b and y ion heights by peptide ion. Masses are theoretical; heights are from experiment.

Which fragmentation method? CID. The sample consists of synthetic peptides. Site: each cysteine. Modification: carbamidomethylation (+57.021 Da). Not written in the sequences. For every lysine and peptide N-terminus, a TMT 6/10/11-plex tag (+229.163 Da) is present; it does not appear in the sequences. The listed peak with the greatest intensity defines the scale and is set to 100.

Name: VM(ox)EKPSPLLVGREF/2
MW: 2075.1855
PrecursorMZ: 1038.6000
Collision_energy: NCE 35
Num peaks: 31
329.239 13 b(1)
451.230 2 y(3)
476.274 4 b(2)
508.251 28 y(4)
509.290 6 y(9)++
605.317 18 b(3)
607.320 18 y(5)
622.360 2 b(7)++
678.902 8 b(8)++
720.404 15 y(6)
735.444 16 b(9)++
736.445 100 y(11)++
784.978 21 b(10)++
800.967 11 y(12)++
813.489 7 b(11)++
833.488 4 y(7)
874.484 20 y(13)++
891.539 43 b(12)++
930.541 27 y(8)
956.061 61 b(13)++
962.575 42 b(4)
1017.573 10 y(9)
1114.625 95 y(10)
1146.659 8 b(6)
1356.796 8 b(8)
1469.880 7 b(9)
1471.883 57 y(11)
1568.949 13 b(10)
1600.926 10 y(12)
1625.970 1 b(11)
1747.961 8 y(13)

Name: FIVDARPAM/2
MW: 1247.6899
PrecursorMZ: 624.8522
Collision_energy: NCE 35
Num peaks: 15
318.148 3 y(3)
377.239 5 b(1)
466.282 13 b(6)++
490.323 5 b(2)
514.808 2 b(7)++
545.286 100 y(5)
550.327 4 b(8)++
589.391 5 b(3)
660.313 1 y(6)
704.418 99 b(4)
759.382 3 y(7)
775.455 2 b(5)
872.466 4 y(8)
931.556 1 b(6)
1028.609 1 b(7)

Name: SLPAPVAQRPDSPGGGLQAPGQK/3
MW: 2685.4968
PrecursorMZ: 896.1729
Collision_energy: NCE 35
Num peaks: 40
317.202 8 b(1)
329.708 1 y(4)++
376.276 4 y(1)
429.256 1 y(6)++
430.286 14 b(2)
504.334 2 y(2)
561.356 3 y(3)
575.351 5 b(9)++
598.376 7 b(4)
623.877 1 b(10)++
658.409 31 y(4)
681.391 100 b(11)++
724.907 4 b(12)++
729.446 7 y(5)
769.412 1 y(14)++
773.433 1 b(13)++
794.497 3 b(6)
801.944 1 b(14)++
847.463 1 y(15)++
857.504 2 y(6)
858.965 4 b(16)++
865.534 2 b(7)
915.507 1 b(17)++
947.011 2 y(17)++
970.588 2 y(7)
979.536 15 b(18)++
993.593 4 b(8)
1015.055 17 b(19)++
1027.610 1 y(8)
1045.071 14 y(19)++
1080.590 3 y(20)++
1084.631 1 y(9)
1129.116 51 y(21)++
1141.653 3 y(10)
1156.121 5 b(22)++
1185.658 5 y(22)++
1238.705 6 y(11)
1325.737 29 y(12)
1361.774 4 b(11)
1537.817 2 y(14)

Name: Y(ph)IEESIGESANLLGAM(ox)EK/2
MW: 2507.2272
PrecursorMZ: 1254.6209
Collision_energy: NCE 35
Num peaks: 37
376.276 15 y(1)
473.200 23 b(1)
505.318 18 y(2)
586.284 20 b(2)
652.354 21 y(3)
704.371 2 y(11)++
715.327 48 b(3)
723.391 15 y(4)
780.412 89 y(5)
789.424 1 y(13)++
832.940 10 y(14)++
844.369 93 b(4)
893.496 49 y(6)
897.461 4 y(15)++
931.401 18 b(5)
961.983 8 y(16)++
1006.580 27 y(7)
1018.525 5 y(17)++
1044.485 29 b(6)
1101.507 31 b(7)
1120.623 36 y(8)
1191.661 92 y(9)
1230.549 100 b(8)
1278.693 59 y(10)
1317.581 11 b(9)
1388.618 11 b(10)
1407.735 24 y(11)
1464.757 80 y(12)
1502.661 33 b(11)
1577.841 16 y(13)
1615.745 53 b(12)
1664.873 34 y(14)
1728.829 75 b(13)
1785.851 16 b(14)
1793.915 12 y(15)
1856.888 24 b(15)
1922.958 10 y(16)